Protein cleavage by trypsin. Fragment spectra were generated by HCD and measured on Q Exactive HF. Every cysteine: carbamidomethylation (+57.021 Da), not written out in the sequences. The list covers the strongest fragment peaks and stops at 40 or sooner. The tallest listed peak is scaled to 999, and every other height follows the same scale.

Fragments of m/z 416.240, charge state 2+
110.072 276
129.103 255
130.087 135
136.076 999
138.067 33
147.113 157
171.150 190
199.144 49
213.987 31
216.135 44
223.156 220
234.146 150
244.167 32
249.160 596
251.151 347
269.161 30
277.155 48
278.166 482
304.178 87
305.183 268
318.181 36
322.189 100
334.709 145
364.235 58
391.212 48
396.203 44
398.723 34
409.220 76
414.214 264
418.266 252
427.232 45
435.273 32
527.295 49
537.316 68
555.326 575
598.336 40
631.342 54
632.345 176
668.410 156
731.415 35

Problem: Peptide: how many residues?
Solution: It has 7 residues.

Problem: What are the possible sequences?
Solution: YLHIASK
How sure: 0.99
Also possible: nothing close

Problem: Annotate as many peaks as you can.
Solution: 110.072 = imm(H); 129.103 = y1-H2O+; 130.087 = y1-NH3+; 136.076 = imm(Y); 147.113 = y1+; 216.135 = y2-H2O+; 223.156 = internal LH-CO; 234.146 = y2+; 249.160 = a2+; 251.151 = internal LH; 269.161 = y5-H2O++; 277.155 = b2+; 278.166 = y5++; 305.183 = y3+; 322.189 = internal HIA; 334.709 = y6++; 364.235 = internal LHI; 396.203 = b3-H2O+; 409.220 = internal HIAS; 414.214 = b3+; 418.266 = y4+; 435.273 = internal LHIA; 527.295 = b4+; 537.316 = y5-H2O+; 555.326 = y5+; 598.336 = b5+; 668.410 = y6+

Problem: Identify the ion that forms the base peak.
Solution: You are looking at imm(Y) at m/z 136.076, which corresponds to the immonium ion of tyrosine.